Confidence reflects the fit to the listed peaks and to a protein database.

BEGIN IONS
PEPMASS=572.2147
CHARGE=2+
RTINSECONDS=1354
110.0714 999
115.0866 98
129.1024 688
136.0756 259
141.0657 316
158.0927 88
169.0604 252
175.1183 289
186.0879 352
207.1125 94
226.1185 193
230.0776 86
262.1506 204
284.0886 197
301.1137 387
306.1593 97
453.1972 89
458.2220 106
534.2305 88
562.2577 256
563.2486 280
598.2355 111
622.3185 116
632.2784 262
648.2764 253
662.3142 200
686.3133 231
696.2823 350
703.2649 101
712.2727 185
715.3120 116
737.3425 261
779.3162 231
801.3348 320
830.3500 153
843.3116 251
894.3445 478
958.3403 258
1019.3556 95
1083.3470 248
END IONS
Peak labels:
- 894.3445: y_7-CH4SO
- 301.1137: b_3
- 186.0879: b_2
- 696.2823: y_5
- 175.1183: y_1
- 632.2784: y_5-CH4SO
- 958.3403: y_7
- 169.0604: b_2-NH3
- 843.3116: y_6
- 779.3162: y_6-CH4SO
- 284.0886: b_3-NH3
- 306.1593: y_2
- 453.1972: y_3
- 158.0927: a_2
What it could be:
- ANDM[+15.9949]NEM[+15.9949]MR [probable]
- ANDMNEM[+15.9949]M[+15.9949]R [unlikely]
- ANDM[+15.9949]NEMM[+15.9949]R [unlikely]
Localization is not certain.
Chemical formula: C41H70N14O18S3; Theoretical neutral mass: 1142.4155 Da; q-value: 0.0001; Source protein: Cytochrome c4 (VC_0112, Q9KVM9); Residues: 193-201; Observed mass: 1142.415 Da; Order taken from the database: A1-N2, N5-E6

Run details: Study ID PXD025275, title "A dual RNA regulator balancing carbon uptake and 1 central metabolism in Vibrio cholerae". Origin (species): Vibrio cholerae O1 biovar El Tor str. N16961. Sample conditions: material: cell lysate immunoprecipitate; genotype: wild type with SPA-tagged vcdP over-expression plasmid; treatment: anti-FLAG pull-down; medium: LB; time: mid-log phase. Digest: trypsin. The instrument in this experiment was Q Exactive Plus; ions were fragmented by HCD.